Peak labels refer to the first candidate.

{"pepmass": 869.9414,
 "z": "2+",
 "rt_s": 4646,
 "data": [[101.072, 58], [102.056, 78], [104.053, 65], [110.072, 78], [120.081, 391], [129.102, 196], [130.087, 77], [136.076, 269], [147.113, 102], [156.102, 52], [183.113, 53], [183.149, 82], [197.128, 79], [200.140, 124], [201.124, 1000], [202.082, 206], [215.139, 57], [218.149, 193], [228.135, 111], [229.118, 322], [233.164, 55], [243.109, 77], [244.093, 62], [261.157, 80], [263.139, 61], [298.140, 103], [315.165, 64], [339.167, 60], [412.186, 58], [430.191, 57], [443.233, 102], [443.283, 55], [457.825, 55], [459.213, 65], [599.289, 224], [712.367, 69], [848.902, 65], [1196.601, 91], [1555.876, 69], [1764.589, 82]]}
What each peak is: 101.072 immonium Q, 102.056 immonium E, 104.053 immonium M, 129.102 y(1)-18, 130.087 y(1)-17, 136.076 immonium Y, 147.113 y(1), 200.140 y(2)-18, 201.124 a(2), 202.082 int(SN), 218.149 y(2), 228.135 int(NI), 229.118 b(2), 243.109 int(NQ), 244.093 int(EN), 298.140 b(3)-18, 315.165 int(ISN), 412.186 b(4)-18, 430.191 b(4), 599.289 y(5), 712.367 y(6), 1196.601 y(10)
Possible identities:
  DISNIENQIISMYAK	99%
Precursor mass error: +4.3 ppm | Cleavages seen: 7 of 14 | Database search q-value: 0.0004 | Neutral mass: 1737.868 Da

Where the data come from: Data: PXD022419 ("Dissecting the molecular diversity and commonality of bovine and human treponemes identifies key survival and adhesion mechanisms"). The sample: material: cell pellet. Protease for the digest: trypsin. Data acquired on Q Exactive.